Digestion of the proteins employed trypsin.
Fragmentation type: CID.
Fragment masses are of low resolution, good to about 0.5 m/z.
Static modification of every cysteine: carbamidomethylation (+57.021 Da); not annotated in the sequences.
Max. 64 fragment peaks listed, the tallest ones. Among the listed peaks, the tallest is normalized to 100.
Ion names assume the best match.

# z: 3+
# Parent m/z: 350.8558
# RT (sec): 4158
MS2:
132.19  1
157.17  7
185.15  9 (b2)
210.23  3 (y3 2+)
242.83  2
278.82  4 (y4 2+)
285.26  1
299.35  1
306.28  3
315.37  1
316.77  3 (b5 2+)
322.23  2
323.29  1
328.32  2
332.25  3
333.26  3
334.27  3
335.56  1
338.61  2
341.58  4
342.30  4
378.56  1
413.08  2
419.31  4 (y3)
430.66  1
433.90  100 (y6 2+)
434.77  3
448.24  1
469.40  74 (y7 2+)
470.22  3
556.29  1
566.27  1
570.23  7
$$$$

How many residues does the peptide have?
Length: 8 residues.

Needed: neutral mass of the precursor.
The value is 1049.546 Da, the product of (m/z − 1.00728) and 3.

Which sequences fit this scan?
{"IAYFHPFR": "high, 95%"}

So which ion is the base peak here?
Ion: y6 2+. m/z: 433.90. Corresponds to the last 6 residues (YFHPFR), charge 2+.

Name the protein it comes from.
Phosphatidic acid phosphatase type 2/haloperoxidase domain-containing protein (A0A8W8IAB5), residues 69 to 76 (shared; other genes: 1).

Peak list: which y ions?
y3, y4, y6 and y7.

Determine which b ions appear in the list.
b2 and b5.